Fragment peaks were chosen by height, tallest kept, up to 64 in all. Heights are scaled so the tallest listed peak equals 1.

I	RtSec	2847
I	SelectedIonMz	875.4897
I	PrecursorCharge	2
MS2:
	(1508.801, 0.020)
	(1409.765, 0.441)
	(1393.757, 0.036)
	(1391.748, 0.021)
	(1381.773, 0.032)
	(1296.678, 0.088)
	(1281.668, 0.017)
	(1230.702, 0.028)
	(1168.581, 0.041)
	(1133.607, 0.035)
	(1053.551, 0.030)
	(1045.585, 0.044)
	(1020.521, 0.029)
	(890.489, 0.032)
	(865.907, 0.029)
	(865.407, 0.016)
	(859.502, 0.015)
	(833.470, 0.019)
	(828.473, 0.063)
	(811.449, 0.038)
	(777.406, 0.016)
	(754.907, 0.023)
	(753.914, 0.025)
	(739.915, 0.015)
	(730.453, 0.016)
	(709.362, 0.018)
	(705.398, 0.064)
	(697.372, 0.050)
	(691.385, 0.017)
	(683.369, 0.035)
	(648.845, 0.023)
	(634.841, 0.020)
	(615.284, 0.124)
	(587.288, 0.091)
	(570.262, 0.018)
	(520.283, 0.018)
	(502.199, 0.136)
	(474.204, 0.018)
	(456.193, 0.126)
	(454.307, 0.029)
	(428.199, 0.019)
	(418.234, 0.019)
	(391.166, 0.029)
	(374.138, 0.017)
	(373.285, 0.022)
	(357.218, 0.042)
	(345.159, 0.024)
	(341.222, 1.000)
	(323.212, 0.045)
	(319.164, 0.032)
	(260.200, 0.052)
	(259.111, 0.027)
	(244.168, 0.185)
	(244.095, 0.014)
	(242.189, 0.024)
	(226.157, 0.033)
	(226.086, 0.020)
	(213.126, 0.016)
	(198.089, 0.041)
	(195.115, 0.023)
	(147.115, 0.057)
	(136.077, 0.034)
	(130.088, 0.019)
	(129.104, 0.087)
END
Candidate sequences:
1. KLDYGKWELYIPPK, almost certain
Chemical formula: C86H128N18O21 | Error: +8.4 ppm | Explained intensity: 67% | Bonds covered: 12 of 13 | Neutral mass: 1748.965 Da | Order taken from the database: G5-K6
Peaks accounted for:
ion	m/z
y3	341.222
b11	1409.765
y2	244.168
b10	1296.678
y1-H2O	129.104
b6	705.398
y1	147.115
y3-H2O	323.212
y8	1045.585
b3	357.218
y13^2	811.449
y11	1393.757
b9	1133.607
Y immonium	136.077
y2-H2O	226.157
a11	1381.773
b8	1020.521
y4	454.307
y10	1230.702
b12^2	753.914
b2	242.189
y12^2	754.907
b10^2	648.845
PP internal	195.115
b11-H2O	1391.748
y12	1508.801
y1-NH3	130.088
b4	520.283
y6	730.453
y7	859.502

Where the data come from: This sample is of Homo sapiens origin. Protein cleavage by trypsin. Fragmentation method: HCD.